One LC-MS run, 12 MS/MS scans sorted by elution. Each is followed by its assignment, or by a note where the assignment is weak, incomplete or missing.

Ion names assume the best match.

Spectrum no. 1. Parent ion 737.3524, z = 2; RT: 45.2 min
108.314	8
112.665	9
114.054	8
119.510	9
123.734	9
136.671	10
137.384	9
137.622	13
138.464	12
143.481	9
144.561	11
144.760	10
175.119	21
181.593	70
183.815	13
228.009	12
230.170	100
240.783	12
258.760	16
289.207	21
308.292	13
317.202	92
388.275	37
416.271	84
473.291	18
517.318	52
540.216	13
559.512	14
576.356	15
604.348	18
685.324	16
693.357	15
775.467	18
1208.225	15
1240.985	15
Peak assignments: no ion series assigned
Peptide: not identified
Precursor neutral mass: 1472.690 Da

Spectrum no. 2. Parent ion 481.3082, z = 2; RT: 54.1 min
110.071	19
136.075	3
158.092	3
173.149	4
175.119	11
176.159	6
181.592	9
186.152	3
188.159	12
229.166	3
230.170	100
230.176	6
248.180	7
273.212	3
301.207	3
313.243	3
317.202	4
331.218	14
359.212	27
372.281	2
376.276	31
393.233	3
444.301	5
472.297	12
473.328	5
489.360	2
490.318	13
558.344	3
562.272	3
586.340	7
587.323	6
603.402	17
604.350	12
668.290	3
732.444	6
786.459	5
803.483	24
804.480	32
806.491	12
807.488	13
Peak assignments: no ion series assigned
Peptide: unidentified
Precursor neutral mass: 960.602 Da

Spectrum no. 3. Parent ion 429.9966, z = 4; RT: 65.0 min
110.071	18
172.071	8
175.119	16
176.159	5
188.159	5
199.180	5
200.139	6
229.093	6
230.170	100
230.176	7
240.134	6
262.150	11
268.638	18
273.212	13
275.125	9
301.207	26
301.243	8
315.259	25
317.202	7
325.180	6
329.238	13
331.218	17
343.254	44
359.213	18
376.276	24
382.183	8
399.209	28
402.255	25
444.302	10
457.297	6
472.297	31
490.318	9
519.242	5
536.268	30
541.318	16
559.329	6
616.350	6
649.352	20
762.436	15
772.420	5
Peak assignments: no ion series assigned
Peptide: none found
Precursor neutral mass: 1715.957 Da
Several fragments fit a peptide of similar m/z: (tmt)-IESGGGNILIHHSR (4+, m/z 430.49): y1 175.119, y2 262.150, y3 399.209, b2 472.297, y4 536.268, b3 559.329, b4 616.350, y5 649.352, y6 762.436

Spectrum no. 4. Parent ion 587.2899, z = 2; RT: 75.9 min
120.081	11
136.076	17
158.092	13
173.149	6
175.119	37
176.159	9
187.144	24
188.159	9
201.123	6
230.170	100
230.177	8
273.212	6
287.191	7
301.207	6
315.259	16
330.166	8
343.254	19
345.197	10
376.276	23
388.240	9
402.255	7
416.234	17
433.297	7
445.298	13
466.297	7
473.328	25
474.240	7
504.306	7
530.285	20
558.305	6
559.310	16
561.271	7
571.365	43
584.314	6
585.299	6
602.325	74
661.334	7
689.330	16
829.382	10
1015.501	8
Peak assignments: {"y1": 175.119, "y6": 829.382, "b1": 345.197, "b2": 474.240, "b3": 561.271, "b4": 689.330, "y1-NH3": 158.092, "a4": 661.334, "imm F": 120.081, "imm Y": 136.076, "cleaved tag": 230.170}
Peptide: (tmt)-DESQYFR
P(correct): 0.75
Runners-up: anything else [0.25]
Precursor neutral mass: 1172.565 Da

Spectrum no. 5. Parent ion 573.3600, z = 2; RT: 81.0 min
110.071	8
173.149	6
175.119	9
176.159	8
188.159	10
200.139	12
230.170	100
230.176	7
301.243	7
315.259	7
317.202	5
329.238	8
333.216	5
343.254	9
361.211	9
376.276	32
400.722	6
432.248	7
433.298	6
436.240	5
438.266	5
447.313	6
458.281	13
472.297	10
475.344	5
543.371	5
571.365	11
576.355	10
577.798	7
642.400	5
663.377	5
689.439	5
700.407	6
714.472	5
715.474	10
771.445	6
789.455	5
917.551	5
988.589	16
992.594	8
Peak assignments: {"y1": 376.276, "y2": 447.313, "y5": 714.472, "b1": 361.211, "b2": 432.248, "a1": 333.216, "cleaved tag": 230.170}
Peptide: (tmt)-MAPLGAK(tmt)
P(correct): 0.45
Runners-up: anything else [0.55]
Precursor neutral mass: 1144.705 Da

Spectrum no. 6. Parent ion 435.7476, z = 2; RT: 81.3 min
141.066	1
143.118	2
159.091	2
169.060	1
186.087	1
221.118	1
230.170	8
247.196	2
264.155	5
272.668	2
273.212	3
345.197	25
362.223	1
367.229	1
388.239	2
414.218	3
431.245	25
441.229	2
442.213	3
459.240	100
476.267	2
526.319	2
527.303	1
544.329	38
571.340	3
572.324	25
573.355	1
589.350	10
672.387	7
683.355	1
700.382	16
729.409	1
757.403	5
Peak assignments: no ion series assigned
Peptide: unassigned
Precursor neutral mass: 869.481 Da

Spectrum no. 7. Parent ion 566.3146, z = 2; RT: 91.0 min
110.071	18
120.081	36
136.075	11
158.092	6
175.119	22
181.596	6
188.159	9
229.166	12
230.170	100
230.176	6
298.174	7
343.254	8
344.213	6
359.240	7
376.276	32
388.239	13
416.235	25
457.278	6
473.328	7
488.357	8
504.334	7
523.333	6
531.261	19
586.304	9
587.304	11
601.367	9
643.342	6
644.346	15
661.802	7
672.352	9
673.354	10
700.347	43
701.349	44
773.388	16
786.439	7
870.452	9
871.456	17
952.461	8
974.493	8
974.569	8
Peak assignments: {"y1": 175.119, "y3": 359.240, "b4": 644.346, "b5": 773.388, "y1-NH3": 158.092, "cleaved tag": 230.170}
Peptide: (tmt)-AIDDEALR
P(correct): 0.50
Runners-up: anything else [0.50]
Precursor neutral mass: 1130.615 Da

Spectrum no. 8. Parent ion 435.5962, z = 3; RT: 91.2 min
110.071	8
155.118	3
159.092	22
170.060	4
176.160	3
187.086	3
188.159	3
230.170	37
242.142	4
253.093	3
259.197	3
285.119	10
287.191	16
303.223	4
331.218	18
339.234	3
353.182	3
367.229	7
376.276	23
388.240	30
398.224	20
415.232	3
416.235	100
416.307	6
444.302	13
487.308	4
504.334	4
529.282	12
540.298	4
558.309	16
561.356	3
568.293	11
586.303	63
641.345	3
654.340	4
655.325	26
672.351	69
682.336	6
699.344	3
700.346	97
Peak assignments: {"y1": 376.276, "y2": 504.334, "y3": 561.356, "b1": 331.218, "b2": 444.302, "y2-NH3": 487.308, "a1": 303.223, "a2": 416.307, "imm W": 159.092, "cleaved tag": 230.170}
Peptide: (tmt)-TIWNGQK(tmt)
P(correct): 0.75
Runners-up: anything else [0.25]
Precursor neutral mass: 1303.767 Da

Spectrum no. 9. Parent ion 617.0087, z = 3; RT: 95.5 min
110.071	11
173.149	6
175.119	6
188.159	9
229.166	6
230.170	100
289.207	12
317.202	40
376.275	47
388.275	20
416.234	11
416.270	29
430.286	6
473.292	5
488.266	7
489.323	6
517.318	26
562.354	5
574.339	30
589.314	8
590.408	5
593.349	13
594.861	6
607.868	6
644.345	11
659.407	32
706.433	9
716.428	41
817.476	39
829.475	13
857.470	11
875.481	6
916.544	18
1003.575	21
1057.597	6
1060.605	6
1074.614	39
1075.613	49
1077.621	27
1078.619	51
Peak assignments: {"y1": 376.275, "b2": 430.286, "b3": 593.349, "b4": 706.433, "imm H": 110.071, "cleaved tag": 230.170}
Peptide: (tmt)-ISYIHTADDEVK(tmt)
P(correct): 0.50
Runners-up: anything else [0.50]
Precursor neutral mass: 1848.004 Da
Apparently also in the isolation window: (tmt)-SVTGPWK(tmt) (2+, m/z 616.87): b2 416.270, b3 517.318, y2 562.354, b4 574.339, y3 659.407, y4 716.428, y5 817.476, b6 857.470, y6 916.544

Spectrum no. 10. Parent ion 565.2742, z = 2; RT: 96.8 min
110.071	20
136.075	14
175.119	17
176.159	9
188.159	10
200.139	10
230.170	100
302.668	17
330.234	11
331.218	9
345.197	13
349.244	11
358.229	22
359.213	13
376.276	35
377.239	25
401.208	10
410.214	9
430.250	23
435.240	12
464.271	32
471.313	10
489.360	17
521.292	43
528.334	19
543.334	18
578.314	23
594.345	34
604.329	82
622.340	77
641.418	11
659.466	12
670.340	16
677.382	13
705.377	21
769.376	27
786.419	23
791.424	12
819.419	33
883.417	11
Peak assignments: {"b1": 377.239, "b2": 464.271, "b3": 521.292, "b4": 622.340, "b5": 769.376, "b6": 883.417, "b4-H2O": 604.329, "b5-CH4SO": 705.377, "b6-CH4SO": 819.419, "a1": 349.244, "a4": 594.345, "cleaved tag": 230.170}
Peptide: (tmt)-FSGTM(ox)NLD
P(correct): 0.80
Runners-up: anything else [0.20]
Precursor neutral mass: 1128.534 Da

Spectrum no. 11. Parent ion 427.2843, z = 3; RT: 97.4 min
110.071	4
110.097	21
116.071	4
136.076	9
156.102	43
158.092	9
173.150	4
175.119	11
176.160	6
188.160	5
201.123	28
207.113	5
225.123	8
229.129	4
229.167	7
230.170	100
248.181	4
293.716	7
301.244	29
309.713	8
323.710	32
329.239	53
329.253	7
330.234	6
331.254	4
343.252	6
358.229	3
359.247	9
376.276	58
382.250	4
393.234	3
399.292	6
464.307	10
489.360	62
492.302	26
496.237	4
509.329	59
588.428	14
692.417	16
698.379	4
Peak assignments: {"y1": 376.276, "y2": 489.360, "y3": 588.428, "b1": 393.234, "b2": 492.302, "b4": 692.417, "y1-NH3": 359.247, "a2": 464.307, "imm Y": 136.076, "cleaved tag": 230.170}
Peptide: (tmt)-YVLSVLK(tmt)
P(correct): 0.80
Runners-up: anything else [0.20]
Precursor neutral mass: 1278.831 Da

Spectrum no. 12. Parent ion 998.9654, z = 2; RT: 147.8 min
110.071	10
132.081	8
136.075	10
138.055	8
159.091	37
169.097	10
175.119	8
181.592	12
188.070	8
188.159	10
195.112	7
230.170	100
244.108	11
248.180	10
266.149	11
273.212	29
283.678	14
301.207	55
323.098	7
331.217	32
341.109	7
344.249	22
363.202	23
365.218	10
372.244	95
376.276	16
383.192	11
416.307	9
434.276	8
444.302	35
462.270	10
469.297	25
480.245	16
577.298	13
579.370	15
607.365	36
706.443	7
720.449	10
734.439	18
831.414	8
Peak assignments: {"b1": 301.207, "b2": 372.244, "b3": 469.297, "b6": 734.439, "a1": 273.212, "a2": 344.249, "a6": 706.443, "internal APP": 266.149, "internal APPP": 363.202, "internal PPAV": 365.218, "internal PAVD": 383.192, "internal PPPAV": 462.270, "internal PPAVD": 480.245, "internal PPPAVD": 577.298, "imm W": 159.091, "cleaved tag": 230.170}
Peptide: (tmt)-AAPPPAVDEGWDNQDW
P(correct): 0.45
Runners-up: anything else [0.55]
Precursor neutral mass: 1995.916 Da

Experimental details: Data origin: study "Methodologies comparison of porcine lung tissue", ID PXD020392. The sample was sourced from Sus scrofa domesticus. The study compares lung proteomes of control pigs and pigs that breathed hydrogen sulfide, using this as a test case for MS2, SPS-MS3 and real-time-search MS3 acquisition of TMT-labelled peptides. All conditions are pooled in one TMT 11-plex, so each run holds a mix of control and H2S samples and differs only in acquisition method. Recorded for this sample: material: lung tissue; tmt mix: control and hydrogen sulfide inhalation lung samples; fraction: fraction 4. The protease here was trypsin. Instrument: Orbitrap Fusion Lumos; fragmentation: HCD.